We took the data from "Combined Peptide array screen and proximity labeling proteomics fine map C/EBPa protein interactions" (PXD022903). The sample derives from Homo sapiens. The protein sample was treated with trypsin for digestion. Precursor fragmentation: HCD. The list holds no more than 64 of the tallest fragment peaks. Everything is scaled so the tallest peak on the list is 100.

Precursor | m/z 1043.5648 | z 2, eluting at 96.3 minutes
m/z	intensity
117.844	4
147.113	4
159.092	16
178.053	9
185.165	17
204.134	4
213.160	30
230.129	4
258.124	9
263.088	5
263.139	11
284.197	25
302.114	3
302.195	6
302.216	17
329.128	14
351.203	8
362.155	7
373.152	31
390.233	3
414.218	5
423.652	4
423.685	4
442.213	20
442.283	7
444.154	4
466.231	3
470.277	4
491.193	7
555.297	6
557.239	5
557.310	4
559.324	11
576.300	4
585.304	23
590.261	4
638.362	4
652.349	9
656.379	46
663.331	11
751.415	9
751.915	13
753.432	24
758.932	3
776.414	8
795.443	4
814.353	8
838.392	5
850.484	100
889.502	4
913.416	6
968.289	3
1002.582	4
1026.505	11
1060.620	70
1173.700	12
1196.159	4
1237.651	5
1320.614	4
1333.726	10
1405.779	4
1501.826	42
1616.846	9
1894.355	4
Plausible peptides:
#1 LVAWDPAC[+57.0215]LPLPPPPPAFK (confidence 99%)
Elemental formula: C102H152N22O23S
Calculated mass: 2085.1121 Da
Mass error: +1.4 ppm
Bonds covered: 12 of 18
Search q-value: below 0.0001
From protein: CCAAT/enhancer-binding protein beta (CEBPB, P17676)
Position in protein: 4-22
Observed mass: 2085.115 Da
Residues the ladder does not order: L1-V2, P6-A7, P10-L11, P15-F18
Annotation: 147.11 is y1+, 159.09 is imm. W, 185.17 is a2+, 213.16 is b2+, 230.13 is int. AW-CO, 258.12 is int. AW, 284.20 is b3+, 302.11 is int. WD, 329.13 is int. PAC[+57.0215], 373.15 is int. AWD, 442.21 is int. PAC[+57.0215]L, 442.28 is a4+, 444.15 is int. DPAC[+57.0215], 470.28 is b4+, 557.31 is a5+, 559.32 is y5+, 585.30 is b5+, 652.35 is int. PAC[+57.0215]LPL, 656.38 is y6+, 751.42 is y14++, 751.92 is y14++ iso1, 753.43 is y7+, 850.48 is y8+, 913.42 is b8+, 1026.51 is b9+, 1060.62 is y10+, 1173.70 is y11+, 1333.73 is y12+, 1501.83 is y14+, 1616.85 is y15+